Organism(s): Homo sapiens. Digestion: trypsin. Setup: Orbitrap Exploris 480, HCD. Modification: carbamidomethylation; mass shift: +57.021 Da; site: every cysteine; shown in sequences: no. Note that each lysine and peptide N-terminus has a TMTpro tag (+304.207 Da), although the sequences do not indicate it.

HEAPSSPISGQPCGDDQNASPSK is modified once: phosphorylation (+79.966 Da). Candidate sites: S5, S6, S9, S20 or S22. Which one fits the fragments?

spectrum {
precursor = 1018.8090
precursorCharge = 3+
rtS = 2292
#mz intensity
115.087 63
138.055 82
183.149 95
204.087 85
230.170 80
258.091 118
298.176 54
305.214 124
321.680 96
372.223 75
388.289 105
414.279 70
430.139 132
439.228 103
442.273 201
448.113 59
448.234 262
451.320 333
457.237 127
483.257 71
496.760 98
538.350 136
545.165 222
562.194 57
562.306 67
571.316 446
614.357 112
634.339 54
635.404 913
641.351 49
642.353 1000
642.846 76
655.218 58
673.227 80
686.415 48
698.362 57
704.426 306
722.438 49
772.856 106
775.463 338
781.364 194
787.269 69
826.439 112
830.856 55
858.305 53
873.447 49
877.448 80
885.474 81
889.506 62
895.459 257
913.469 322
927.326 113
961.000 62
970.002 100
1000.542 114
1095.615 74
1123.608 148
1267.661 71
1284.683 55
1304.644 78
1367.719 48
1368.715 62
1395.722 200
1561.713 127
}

The ion evidence from y2+ at 538.350 and y3+ at 635.404 matches a modified S20 and not a modification on S22. Placement on S20 fits b11++ at 698.362, b10+ at 1267.661 and b11+ at 1395.722; placement on S9 does not. Placement on S20 fits b6+ at 913.469, b8+ at 1123.608 and b11+ at 1395.722; placement on S6 does not. Result: site S20, HEAPSSPISGQPCGDDQNAS[Phospho]PSK.

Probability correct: 99%
Assigned peaks:
642.353 b3+
635.404 y3+
571.316 b2+
775.463 y5-H3PO4+
451.320 y1+
913.469 b6+
704.426 y4-H3PO4+
448.234 b6-H2O++
895.459 b6-H2O+
545.165 int PCGDD
442.273 b1+
1395.722 b11+
781.364 y12-H3PO4++
1123.608 b8+
538.350 y2+
430.139 int PCGD
457.237 b6++
1561.713 y12-H3PO4+
305.214 tag ion
258.091 int PC
614.357 a3+
826.439 b5+
496.760 b7-H2O++
321.680 b3++
885.474 a6+
673.227 int PCGDDQ
1304.644 y10-H3PO4+
1095.615 a8+
1267.661 b10+
483.257 int PISGQ
414.279 a1+
562.306 b8++
889.506 y6-H3PO4+
1368.715 a11+ isotope
448.113 int CGDD
698.362 b11++
298.176 int SPI
634.339 b10++
873.447 y5+
1367.719 a11+